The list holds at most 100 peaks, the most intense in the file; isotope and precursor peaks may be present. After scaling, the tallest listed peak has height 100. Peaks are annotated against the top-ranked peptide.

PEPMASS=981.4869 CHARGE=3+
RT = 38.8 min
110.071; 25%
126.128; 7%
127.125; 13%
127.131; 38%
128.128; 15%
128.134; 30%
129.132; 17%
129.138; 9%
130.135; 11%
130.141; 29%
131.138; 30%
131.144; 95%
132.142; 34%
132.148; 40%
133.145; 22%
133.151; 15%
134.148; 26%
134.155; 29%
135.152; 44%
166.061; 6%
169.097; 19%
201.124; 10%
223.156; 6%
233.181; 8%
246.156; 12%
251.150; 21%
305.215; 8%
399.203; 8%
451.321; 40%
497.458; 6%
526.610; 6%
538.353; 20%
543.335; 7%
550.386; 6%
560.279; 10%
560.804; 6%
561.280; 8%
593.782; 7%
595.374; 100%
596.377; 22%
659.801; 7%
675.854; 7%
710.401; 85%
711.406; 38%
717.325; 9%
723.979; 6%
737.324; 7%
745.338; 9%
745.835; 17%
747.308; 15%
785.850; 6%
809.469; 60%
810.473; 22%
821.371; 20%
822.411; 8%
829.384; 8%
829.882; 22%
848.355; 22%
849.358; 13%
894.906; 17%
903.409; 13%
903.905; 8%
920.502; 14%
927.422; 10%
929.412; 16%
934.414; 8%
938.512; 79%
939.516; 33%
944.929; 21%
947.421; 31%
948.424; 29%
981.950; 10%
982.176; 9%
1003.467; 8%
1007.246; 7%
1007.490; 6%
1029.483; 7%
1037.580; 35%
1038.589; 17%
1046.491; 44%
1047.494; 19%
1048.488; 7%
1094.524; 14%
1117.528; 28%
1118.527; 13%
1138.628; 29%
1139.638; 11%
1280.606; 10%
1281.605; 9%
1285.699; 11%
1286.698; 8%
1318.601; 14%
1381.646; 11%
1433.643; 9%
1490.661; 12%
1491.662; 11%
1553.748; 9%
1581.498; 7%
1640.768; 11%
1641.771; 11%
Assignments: y1 +K(+304.21) 451.321, y2 +S 538.353, y3 +G 595.374, y4 +D 710.401, y5 +V 809.469, y6 +E 938.512, y7 +V 1037.580, y8 +T 1138.628, y9 +F 1285.699, b2 +LH 251.150, b6 747.308, b7 +T 848.355, b8 +V 947.421, b9 +V 1046.491, b10 +A 1117.528, b12 +SN 1318.601, b12++ 659.801, b14++ +NG 745.338, b16++ +PA 829.384, y6-H2O 920.502, b8-H2O 929.412, b11-H2O++ 593.782, b18-NH3++ 944.929, a2 223.156, int. PA 169.097, int. TV 201.124, immonium H 110.071, cleaved tag 305.215, tag reporter 126.128, tag reporter 127.125, tag reporter 127.131, tag reporter 128.128, tag reporter 128.134, tag reporter 129.132, tag reporter 129.138, tag reporter 130.135, tag reporter 130.141, tag reporter 131.138, tag reporter 131.144, tag reporter 132.142, tag reporter 132.148, tag reporter 133.145, tag reporter 133.151, tag reporter 134.148, tag reporter 134.155, tag reporter 135.152, y3 iso1 596.377, y4 iso1 711.406, y5 iso1 810.473, b7 iso1 849.358, y6 iso1 939.516, b8 iso1 948.424, y7 iso1 1038.589, b9 iso1 1047.494, b9 iso2 1048.488, b10 iso1 1118.527, y8 iso1 1139.638, y9 iso1 1286.698
Proposed peptide: LHDEDHTVVASNNGPAFTVEVDGSK(+304.21)
Confidence in the match: very high, 99%
Mods: a TMTpro tag on K25
Formula: C120[13C]7H197N33[15N]2O45
Calculated monoisotopic mass: 2941.4378 Da
Mass error: +0.4 ppm
Cleavages seen: 17 of 24
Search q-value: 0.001
Source protein: Propionyl-CoA carboxylase alpha chain, mitochondrial (Pcca, Q91ZA3)
Protein positions: 561-585
Species: Mus musculus

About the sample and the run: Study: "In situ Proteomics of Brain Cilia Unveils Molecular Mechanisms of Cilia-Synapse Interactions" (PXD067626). Sample source (organism): Mus musculus. Experimental condition: extract: streptavidin-enriched biotinylated proteins; fraction: fraction 3. The digesting enzyme was trypsin. Fragmented by HCD.